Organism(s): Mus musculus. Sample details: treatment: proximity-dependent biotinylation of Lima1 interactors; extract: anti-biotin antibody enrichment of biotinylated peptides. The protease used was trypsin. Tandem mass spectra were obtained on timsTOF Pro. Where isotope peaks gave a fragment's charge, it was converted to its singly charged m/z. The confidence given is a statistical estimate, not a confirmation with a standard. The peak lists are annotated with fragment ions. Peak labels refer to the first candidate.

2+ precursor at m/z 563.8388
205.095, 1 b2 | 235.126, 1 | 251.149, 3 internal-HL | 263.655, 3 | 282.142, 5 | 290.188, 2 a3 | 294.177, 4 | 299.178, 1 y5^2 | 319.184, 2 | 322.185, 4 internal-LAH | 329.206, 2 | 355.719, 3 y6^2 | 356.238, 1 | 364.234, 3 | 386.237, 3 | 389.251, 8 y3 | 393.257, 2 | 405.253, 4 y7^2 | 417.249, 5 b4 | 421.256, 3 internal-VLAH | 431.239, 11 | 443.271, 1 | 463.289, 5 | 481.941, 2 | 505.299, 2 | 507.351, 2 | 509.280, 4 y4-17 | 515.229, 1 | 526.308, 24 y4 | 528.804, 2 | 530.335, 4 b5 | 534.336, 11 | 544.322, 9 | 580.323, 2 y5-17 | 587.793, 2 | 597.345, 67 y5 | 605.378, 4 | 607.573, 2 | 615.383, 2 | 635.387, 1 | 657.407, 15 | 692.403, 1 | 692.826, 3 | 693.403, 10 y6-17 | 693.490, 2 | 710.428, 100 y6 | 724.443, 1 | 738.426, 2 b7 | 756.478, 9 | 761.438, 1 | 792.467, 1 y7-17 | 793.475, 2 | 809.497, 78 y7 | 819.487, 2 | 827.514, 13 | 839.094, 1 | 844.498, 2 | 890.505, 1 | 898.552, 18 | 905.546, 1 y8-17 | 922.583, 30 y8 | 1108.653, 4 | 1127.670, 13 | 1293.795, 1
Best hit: GFIVLAHLTR
Posterior probability: 99%
Modified residues: none
Theoretical neutral mass: 1125.6659 Da
Bond coverage: 6 of 9
From protein: Zinc finger protein 59 (Zfp59, P16373)
Location: 320-329
Taxon: Mus musculus
Neutral mass: 1125.663 Da
Stretches of unproven order: G1-F2, L8-R10